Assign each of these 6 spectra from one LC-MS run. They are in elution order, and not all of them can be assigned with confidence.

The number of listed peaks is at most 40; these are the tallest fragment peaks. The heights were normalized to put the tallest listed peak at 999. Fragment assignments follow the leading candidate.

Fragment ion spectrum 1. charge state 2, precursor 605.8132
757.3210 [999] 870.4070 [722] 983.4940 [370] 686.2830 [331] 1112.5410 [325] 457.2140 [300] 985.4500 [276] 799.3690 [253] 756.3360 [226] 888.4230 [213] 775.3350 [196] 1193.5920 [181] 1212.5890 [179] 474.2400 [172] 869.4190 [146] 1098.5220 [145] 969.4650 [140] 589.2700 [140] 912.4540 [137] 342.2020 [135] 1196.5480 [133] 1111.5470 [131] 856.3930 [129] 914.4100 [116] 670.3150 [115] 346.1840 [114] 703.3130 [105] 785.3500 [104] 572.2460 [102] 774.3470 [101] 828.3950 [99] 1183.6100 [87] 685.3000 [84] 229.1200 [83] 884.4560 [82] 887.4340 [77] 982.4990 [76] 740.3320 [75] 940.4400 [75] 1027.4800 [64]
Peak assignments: none
Possible sequences: not identified
Observed mass: 1209.612 Da

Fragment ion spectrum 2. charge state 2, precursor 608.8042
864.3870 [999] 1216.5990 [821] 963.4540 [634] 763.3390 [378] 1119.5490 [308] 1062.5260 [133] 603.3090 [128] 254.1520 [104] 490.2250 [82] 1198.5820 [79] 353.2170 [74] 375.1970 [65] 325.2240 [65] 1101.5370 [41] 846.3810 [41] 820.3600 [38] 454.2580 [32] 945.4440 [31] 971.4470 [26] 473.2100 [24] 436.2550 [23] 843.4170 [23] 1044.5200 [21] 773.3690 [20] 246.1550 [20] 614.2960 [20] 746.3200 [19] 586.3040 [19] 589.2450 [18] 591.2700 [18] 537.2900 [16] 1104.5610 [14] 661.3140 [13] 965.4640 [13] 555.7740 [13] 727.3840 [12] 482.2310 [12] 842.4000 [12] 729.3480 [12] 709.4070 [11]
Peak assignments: 246.1550 [y2], 254.1520 [b3], 325.2240 [a4], 353.2170 [b4], 375.1970 [y3], 436.2550 [b5-H2O], 482.2310 [y8(2+)], 490.2250 [y4], 586.3040 [a6], 603.3090 [y5], 614.2960 [b6], 727.3840 [b7], 746.3200 [y6-NH3], 763.3390 [y6], 842.4000 [b8], 846.3810 [y7-H2O], 864.3870 [y7], 945.4440 [y8-H2O], 963.4540 [y8], 971.4470 [b9], 1044.5200 [y9-H2O], 1062.5260 [y9], 1101.5370 [y10-H2O], 1119.5490 [y10], 1216.5990 [p]
Possible sequences:
1) PGVVTC[Carbamidomethyl]LDEAR (0.99)
PTMs: carbamidomethylation on C6
Bond coverage: 9 of 10
Source protein: Ubiquitin-like modifier-activating enzyme 1 (Uba1, Q02053)
Observed mass: 1215.594 Da

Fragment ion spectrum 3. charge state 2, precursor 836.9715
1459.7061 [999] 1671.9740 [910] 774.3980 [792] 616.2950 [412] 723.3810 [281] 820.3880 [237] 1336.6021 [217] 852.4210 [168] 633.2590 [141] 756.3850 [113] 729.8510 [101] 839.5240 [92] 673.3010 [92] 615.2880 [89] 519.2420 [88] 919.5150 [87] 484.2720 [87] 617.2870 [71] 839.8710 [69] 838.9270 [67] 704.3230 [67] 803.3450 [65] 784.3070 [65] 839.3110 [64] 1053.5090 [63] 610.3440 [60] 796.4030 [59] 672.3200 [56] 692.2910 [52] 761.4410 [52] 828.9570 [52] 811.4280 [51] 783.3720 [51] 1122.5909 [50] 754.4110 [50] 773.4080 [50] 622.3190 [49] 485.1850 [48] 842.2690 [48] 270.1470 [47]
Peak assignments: 754.4110 [b7], 761.4410 [y7], 811.4280 [b8], 919.5150 [y9]
Possible sequences:
1) ADLINNLGTIAK[Carbamidomethyl]SGTK (0.35)
Observed mass: 1671.928 Da

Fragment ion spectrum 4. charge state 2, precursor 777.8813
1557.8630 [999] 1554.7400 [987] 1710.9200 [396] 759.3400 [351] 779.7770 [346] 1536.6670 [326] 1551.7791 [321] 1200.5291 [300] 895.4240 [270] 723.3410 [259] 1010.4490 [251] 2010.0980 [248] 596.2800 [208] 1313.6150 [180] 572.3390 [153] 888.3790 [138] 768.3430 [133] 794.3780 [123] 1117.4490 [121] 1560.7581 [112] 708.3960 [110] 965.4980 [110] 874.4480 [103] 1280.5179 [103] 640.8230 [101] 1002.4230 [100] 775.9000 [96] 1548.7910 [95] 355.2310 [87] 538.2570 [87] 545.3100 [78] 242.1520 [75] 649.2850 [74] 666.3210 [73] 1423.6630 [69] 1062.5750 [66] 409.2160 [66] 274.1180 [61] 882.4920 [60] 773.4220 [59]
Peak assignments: 242.1520 [b2], 355.2310 [b3], 409.2160 [y3], 538.2570 [y4], 545.3100 [b4], 649.2850 [y5-NH3], 666.3210 [y5], 723.3410 [y6], 794.3780 [y7], 895.4240 [y8], 1010.4490 [y9], 1200.5291 [y10], 1313.6150 [y11], 1423.6630 [y12-H2O]
Possible sequences:
1) LQIW[Trp->Kynurenin]DTAGQESFR (0.90)
PTMs: oxidation to kynurenine on W4
Bond coverage: 9 of 12
Observed mass: 1553.748 Da

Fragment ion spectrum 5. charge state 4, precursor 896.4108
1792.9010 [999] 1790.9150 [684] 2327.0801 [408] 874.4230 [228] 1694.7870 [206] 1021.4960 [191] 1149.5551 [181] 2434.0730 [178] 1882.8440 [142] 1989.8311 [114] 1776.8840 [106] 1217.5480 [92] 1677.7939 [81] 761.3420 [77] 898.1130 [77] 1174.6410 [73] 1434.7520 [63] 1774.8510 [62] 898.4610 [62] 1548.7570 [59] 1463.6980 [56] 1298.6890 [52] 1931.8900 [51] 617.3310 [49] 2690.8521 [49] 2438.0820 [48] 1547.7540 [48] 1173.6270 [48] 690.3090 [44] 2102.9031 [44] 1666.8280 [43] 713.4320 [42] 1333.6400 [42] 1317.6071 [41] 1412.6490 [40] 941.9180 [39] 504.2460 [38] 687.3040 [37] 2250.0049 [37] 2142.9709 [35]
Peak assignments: 690.3090 [b5], 761.3420 [b6], 874.4230 [b7], 1021.4960 [b8], 1149.5551 [b9], 1217.5480 [y21(2+)], 1333.6400 [b11], 1463.6980 [b12-NH3], 1989.8311 [y17], 2102.9031 [y18], 2250.0049 [y19], 2434.0730 [y21]
Possible sequences:
1) FRC[Carbamidomethyl]PEALFQPSFLGM[Dioxidation]ESC[Carbamidomethyl]GIHETTFNSIM[Oxidation]K (0.30)
Observed mass: 3581.614 Da

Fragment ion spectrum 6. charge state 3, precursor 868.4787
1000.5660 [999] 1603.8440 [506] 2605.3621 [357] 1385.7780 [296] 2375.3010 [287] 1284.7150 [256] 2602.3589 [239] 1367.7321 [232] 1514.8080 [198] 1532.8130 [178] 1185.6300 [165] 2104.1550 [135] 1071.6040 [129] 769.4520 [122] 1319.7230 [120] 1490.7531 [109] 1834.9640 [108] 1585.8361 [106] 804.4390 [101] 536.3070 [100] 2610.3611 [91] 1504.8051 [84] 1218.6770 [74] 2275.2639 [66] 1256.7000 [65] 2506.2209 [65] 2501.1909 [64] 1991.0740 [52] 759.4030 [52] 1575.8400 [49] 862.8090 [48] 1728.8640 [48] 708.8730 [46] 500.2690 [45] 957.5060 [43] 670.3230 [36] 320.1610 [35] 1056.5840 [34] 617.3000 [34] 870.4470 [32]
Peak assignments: 320.1610 [internal TFA], 500.2690 [b5], 536.3070 [y10(2+)], 617.3000 [internal P[Oxidation]GM[Oxidation]VVT], 769.4520 [b7], 804.4390 [y7], 862.8090 [p-NH3(3+)], 957.5060 [b18(2+)], 1000.5660 [y9], 1071.6040 [y10], 1185.6300 [b11], 1218.6770 [y11], 1256.7000 [a12], 1284.7150 [b12], 1319.7230 [y12], 1367.7321 [b13-H2O], 1514.8080 [b14-H2O], 1532.8130 [b14], 1585.8361 [b15-H2O], 1603.8440 [b15], 1834.9640 [y17], 1991.0740 [y18], 2104.1550 [y19], 2375.3010 [y22]
Possible sequences:
1) VETGILRP[Oxidation]GM[Oxidation]VVTFAPVNITTEVK (0.40)
Observed mass: 2602.414 Da

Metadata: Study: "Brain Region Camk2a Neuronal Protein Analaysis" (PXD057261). The sample under study is from Mus musculus. Camk2a+ excitatory neurons in mice were labelled in vivo with a cell-type-specific BONCAT tool (mutant PheRS expressed under Camk2a-Cre), brain regions were dissected, and labelled nascent proteins were enriched and analysed by LC-MS. These runs compare cortex from a BONCAT transgenic mouse with a wild-type background control to identify labelled neuronal proteins. Brain tissue sonicated in urea/SDS lysis buffer, lipid and nucleic acid removal, pre-clearing, enrichment of azide-labelled proteins on DBCO agarose beads, digestion, desalting; nanoElute C18 25 cm, 32 min gradient, timsTOF Pro DDA-PASEF. Sample conditions: extract: BONCAT-labelled protein enrichment (DBCO beads). The proteins underwent trypsin digestion. Instrument | timsTOF Pro.